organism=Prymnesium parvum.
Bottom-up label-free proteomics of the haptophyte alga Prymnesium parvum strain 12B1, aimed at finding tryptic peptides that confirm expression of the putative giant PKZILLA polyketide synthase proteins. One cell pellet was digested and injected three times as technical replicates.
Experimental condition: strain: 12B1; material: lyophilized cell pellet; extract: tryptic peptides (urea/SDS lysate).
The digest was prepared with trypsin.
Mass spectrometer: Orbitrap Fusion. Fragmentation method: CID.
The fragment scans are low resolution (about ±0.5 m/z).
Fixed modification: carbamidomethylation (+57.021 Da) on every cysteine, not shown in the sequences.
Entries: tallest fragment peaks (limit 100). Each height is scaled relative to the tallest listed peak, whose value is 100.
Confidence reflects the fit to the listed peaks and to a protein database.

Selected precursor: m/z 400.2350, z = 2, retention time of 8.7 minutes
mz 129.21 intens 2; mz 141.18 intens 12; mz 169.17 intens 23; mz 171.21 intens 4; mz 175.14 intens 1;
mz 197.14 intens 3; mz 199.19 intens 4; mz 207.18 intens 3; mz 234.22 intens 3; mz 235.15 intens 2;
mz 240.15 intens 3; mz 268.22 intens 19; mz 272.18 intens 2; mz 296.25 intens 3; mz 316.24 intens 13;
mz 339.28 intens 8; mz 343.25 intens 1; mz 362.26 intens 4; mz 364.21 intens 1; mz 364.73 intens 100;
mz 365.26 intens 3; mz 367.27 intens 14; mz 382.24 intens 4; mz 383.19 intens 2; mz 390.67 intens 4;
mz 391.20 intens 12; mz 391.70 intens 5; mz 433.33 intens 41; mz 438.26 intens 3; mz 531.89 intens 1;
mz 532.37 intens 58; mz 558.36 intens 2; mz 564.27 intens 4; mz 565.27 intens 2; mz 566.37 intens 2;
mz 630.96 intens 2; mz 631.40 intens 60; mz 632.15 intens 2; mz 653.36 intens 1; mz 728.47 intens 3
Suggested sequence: APVVAQSK
Chance of being right: 99%
PTMs: none | Elemental formula: C35H62N10O11 | Calculated mass: 798.4600 Da | Matched intensity: 86% | Bonds covered: 6 of 7 | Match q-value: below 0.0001 | From protein: Chromatin target of PRMT1 protein C-terminal domain-containing protein (AB1Y20_019569, A0AB34JUH0) | Organism: Prymnesium parvum | Observed mass: 798.455 Da
Fragment matches: 364.73: y7++, 631.40: y6, 532.37: y5, 433.33: y4, 169.17: b2, 268.22: b3, 367.27: b4, 316.24: y6++, 141.18: a2, 391.20: precursor-H2O++, 339.28: a4, 362.26: y3, 728.47: y7, 438.26: b5, 240.15: a3, 234.22: y2